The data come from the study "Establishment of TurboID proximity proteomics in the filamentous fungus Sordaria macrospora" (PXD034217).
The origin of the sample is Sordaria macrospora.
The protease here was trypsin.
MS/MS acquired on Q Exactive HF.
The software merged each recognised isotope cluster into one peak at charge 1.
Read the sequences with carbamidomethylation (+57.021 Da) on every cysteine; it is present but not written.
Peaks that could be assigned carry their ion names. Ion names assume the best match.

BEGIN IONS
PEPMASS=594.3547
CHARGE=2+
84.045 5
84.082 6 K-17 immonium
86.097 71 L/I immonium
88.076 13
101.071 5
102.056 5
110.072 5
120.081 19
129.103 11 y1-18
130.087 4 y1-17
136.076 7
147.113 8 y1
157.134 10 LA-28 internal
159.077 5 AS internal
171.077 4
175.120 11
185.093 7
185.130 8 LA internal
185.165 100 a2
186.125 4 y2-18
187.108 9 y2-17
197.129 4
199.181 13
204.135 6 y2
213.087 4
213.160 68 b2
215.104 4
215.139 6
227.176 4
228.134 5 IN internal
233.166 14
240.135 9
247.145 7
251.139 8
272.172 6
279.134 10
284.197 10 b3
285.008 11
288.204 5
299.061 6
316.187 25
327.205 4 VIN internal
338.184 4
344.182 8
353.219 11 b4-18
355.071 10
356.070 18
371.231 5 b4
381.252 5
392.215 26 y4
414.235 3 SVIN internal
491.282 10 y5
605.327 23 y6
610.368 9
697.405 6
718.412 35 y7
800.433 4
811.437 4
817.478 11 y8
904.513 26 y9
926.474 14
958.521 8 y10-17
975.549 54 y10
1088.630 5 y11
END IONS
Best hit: VLASVINVSTGK (firm)
Mods: none
Chemical formula: C52H94N14O17
Precursor error: +2.3 ppm
Intensity explained: 65%
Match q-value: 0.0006
Organism: Sordaria macrospora
Measured neutral mass: 1186.695 Da